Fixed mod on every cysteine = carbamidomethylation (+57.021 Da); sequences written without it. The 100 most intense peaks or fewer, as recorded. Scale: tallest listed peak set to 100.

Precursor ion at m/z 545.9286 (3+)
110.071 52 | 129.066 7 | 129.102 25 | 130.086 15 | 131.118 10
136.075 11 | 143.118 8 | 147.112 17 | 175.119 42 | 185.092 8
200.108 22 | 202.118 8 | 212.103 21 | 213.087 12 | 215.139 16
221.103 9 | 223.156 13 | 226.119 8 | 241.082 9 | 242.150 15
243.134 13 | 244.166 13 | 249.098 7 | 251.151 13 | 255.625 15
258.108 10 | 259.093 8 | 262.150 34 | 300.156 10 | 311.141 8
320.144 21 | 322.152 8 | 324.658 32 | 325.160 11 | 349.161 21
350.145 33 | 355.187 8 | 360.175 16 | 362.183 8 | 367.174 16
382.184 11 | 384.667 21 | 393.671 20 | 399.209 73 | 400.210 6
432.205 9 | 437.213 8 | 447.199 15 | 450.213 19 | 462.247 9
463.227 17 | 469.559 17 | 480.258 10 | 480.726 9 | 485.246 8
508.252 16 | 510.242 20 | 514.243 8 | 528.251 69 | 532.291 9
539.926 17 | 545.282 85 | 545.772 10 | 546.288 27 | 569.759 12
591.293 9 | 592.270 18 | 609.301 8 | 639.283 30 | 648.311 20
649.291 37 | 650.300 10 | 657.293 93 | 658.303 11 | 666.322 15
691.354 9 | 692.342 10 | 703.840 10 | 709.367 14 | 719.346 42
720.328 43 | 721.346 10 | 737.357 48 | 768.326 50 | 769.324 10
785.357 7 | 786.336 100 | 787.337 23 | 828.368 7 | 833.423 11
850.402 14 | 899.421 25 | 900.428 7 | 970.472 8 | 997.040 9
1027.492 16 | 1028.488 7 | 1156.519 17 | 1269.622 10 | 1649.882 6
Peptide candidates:
1. QTHLEGALEQ(deam)EHSR [99%]
Theoretical neutral mass: 1634.7649 Da
Precursor error: -0.5 ppm
Explained intensity: 76%
From protein: Multimerin-1 (MMRN1, Q13201)
Taxon: Homo sapiens
Observed mass: 1634.764 Da
Order not fixed by the main ion series: Q1-T2
Labelled peaks:
110.071  imm H
129.066  internal GA
175.119  y1
200.108  y3++
202.118  a2
212.103  b2-H2O
213.087  b2-NH3
215.139  internal LE-CO
223.156  internal HL-CO
241.082  internal EQ(deam)-H2O
242.150  internal GAL
243.134  internal LE
251.151  internal HL
255.625  y4-H2O++
258.108  internal EGA
259.093  internal EQ(deam)
262.150  y2
300.156  internal LEG
320.144  y5-H2O++
324.658  b6-H2O++
325.160  b6-H2O++ M+1
349.161  b3-H2O
350.145  b3-NH3
360.175  b7-H2O++
367.174  b3
382.184  y3-NH3
384.667  y6-H2O++
393.671  y6++
399.209  y3
400.210  y3 M+1
437.213  internal HLEG
450.213  y7++
462.247  b4-H2O
463.227  b4-NH3
469.559  y12+++
480.258  b4
510.242  y4-H2O
514.243  y9++
528.251  y4
539.926  prec-H2O+++
569.759  y10-H2O++
591.293  b5-H2O
592.270  b5-NH3
609.301  b5
639.283  y5-H2O
648.311  b6-H2O
649.291  b6-NH3
657.293  y5
666.322  b6
703.840  y12++
709.367  a7
719.346  b7-H2O
720.328  b7-NH3
737.357  b7
768.326  y6-H2O
769.324  y6-H2O M+1
786.336  y6
787.337  y6 M+1
833.423  b8-NH3
899.421  y7
900.428  y7 M+1
1027.492  y9
1028.488  y9 M+1
1156.519  y10

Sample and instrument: Species sampled: Homo sapiens. Sample details: clinical group: histologically normal; time: adult; material: platelets; extract: SDS-PAGE gel protein fractionation; method: gel fractionation, LTQ Orbitrap Elite; fraction: 03. The proteins were cleaved with trypsin. Fragmentation = HCD.